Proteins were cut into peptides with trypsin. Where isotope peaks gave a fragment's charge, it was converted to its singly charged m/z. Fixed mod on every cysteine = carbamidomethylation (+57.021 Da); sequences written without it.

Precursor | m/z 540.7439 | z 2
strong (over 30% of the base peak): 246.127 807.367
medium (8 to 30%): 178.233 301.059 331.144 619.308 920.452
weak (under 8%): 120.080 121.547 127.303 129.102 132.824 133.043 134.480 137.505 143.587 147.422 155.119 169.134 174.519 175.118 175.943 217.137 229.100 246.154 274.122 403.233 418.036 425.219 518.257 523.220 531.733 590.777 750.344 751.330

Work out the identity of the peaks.
133.043 = a1; 175.118 = y1; 246.127 = a2; 274.122 = b2; 331.144 = b3; 403.233 = y3; 518.257 = y4; 531.733 = precursor-H2O^2; 619.308 = y5; 750.344 = y6; 807.367 = y7; 920.452 = y8

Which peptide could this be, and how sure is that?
{"CLGMTDVER": "confident"}

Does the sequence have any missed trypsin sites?
Missed sites: 0.

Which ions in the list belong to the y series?
y1, y3, y4, y5, y6, y7 and y8.

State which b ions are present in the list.
b2 and b3.

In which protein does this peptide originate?
Uncharacterized protein LOC118279291 (LOC118279291, A0A9R0DIR3, Spodoptera frugiperda), residues 23 to 31 (other genes whose proteins hold it: 2).